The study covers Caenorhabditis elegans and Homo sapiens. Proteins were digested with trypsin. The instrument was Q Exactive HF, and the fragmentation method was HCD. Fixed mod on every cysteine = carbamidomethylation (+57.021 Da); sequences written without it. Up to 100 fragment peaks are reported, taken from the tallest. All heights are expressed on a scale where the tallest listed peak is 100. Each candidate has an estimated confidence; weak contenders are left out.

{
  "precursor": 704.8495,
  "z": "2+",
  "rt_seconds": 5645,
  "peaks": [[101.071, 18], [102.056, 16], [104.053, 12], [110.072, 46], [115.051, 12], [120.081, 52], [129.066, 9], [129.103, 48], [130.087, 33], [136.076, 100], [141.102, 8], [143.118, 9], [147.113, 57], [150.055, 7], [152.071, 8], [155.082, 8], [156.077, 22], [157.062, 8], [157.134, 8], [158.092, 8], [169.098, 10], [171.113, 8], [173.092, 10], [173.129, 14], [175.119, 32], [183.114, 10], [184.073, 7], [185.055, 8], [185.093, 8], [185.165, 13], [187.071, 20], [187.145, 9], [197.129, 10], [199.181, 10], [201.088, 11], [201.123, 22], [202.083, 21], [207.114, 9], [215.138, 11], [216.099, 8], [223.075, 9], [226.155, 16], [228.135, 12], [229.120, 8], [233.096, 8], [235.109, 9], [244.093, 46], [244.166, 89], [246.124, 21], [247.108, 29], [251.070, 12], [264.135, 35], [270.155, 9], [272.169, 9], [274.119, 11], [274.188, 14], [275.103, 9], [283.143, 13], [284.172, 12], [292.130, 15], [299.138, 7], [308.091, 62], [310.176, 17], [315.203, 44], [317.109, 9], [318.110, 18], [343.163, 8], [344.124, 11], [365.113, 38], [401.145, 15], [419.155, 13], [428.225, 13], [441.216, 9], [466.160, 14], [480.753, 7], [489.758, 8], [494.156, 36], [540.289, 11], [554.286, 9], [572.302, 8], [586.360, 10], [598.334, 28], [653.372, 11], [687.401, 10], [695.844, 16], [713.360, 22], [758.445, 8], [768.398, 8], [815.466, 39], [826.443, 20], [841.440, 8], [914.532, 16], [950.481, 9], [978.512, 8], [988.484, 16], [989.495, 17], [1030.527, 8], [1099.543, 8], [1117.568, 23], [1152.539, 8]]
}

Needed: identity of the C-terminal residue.
Lysine (K)

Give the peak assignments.
101.071 a1
110.072 immonium H
120.081 immonium F
129.103 y1-H2O
130.087 y1-NH3
136.076 immonium Y
147.113 y1
264.135 a2
274.119 b2-H2O
275.103 b2-NH3
284.172 y2
292.130 b2
419.155 b4-NH3
428.225 y4
598.334 y6
695.844 parent-H2O^2
713.360 y7
826.443 y8
1030.527 y10
1099.543 y11-H2O
1117.568 y11

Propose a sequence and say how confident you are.
QYSGFLDGLSGHK
Est. probability: 0.99

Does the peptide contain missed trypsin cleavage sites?
Missed cleavages: none.

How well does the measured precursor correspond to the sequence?
The theoretical value, m/z 704.8464, yields a relative error of +4.4 ppm.

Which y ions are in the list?
y1, y2, y4, y6, y7, y8, y10 and y11.

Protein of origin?
Carboxypeptidase (CELE_Y16B4A.2, K8ESM2, Caenorhabditis elegans), residues 1620 to 1632.